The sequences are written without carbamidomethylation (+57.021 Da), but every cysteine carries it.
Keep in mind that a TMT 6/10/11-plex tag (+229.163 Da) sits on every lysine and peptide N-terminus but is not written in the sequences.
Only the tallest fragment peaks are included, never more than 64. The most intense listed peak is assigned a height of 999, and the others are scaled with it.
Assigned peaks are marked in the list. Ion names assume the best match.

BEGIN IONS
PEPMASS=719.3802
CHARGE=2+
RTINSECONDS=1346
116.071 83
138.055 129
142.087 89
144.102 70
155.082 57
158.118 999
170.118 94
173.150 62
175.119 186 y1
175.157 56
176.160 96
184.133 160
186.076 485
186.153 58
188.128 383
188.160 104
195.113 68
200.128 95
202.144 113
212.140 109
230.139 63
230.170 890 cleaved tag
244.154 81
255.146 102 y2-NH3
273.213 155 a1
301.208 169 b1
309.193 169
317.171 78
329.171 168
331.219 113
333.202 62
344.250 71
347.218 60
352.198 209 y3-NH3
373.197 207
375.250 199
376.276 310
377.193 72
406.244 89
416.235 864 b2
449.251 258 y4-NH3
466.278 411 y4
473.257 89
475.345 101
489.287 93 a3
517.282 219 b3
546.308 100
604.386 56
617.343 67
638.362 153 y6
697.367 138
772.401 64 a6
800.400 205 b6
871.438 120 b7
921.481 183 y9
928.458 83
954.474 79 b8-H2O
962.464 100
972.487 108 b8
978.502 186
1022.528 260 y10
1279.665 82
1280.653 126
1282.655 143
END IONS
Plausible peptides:
  ADTPGEATPPPR, 0.99
Modifications: only the fixed ones
Elemental formula: C59[13C]4H101N16[15N]O21
Calculated monoisotopic mass: 1436.7462 Da
Precursor error: -0.3 ppm
Explained intensity: 43%
Bonds covered: 7 of 11
Observed mass: 1436.746 Da
Cleavage: one end was not made by the enzyme

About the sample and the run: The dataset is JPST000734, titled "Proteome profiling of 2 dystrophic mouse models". This sample is of Mus musculus origin. Proteome profiling of tibialis anterior muscle from wild-type C57BL/6 mice and two dystrophin-deficient Duchenne muscular dystrophy models (mdx and mdx52) at three ages, with three mice per group. Each age was analysed as one TMT10 set containing all three genotypes, then fractionated by peptide isoelectric focusing. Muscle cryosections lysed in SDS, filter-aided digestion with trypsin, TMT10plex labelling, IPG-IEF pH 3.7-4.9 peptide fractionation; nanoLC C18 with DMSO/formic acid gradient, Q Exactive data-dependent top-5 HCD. The digest was prepared with trypsin. Which instrument and fragmentation? Q Exactive and HCD.